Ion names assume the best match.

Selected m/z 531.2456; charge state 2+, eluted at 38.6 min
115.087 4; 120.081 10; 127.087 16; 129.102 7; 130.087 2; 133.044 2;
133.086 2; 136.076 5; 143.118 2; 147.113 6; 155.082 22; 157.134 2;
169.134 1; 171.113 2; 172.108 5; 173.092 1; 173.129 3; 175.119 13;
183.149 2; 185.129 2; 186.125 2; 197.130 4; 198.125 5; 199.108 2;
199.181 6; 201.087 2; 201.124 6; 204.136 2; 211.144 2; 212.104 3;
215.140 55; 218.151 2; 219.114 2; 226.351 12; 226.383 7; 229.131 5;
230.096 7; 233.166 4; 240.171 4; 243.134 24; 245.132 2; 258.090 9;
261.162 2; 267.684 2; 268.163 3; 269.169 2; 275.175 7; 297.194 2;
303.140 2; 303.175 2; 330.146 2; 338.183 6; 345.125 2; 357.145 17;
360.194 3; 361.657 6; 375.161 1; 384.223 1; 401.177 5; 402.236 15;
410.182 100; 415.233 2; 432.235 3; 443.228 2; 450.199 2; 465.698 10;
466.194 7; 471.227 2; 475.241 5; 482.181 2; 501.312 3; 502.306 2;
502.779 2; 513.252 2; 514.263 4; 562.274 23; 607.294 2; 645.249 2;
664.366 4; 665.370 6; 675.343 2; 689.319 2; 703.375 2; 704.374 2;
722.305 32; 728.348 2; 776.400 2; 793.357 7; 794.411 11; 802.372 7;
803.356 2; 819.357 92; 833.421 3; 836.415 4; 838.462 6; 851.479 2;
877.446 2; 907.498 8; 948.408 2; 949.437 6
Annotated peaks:
175.119,y1+ +R
338.183,y2+ +Y
475.241,y3+ +H
562.274,y4+ +S
722.305,y5+ +C(+57.02)
361.657,y5++
819.357,y6+ +P
410.182,y6++
948.408,y7+ +E
243.134,b2+ +LE
401.177,y6-H2O++
465.698,y7-H2O++
466.194,y7-NH3++
215.140,a2+
230.096,int(PC(+57.02)-CO)
258.090,int(PC(+57.02))
345.125,int(PC(+57.02)S)
482.181,int(PC(+57.02)SH)
645.249,int(PC(+57.02)SHY)
133.044,imm. C(cam)
136.076,imm. Y
Rank 1: LEPC(+57.02)SHYR (99%)
Mods: carbamidomethylation on C4
Calculated mass: 1060.4760 Da
Error: +0.6 ppm
Share of listed intensity explained: 56%
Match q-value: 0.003
Precursor neutral mass: 1060.477 Da
Specificity: one end was not made by the enzyme
Residues the ladder does not order: none

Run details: This one is from Homo sapiens. The digest was prepared with trypsin. Instrument: Orbitrap Exploris 480 (fragmentation by HCD).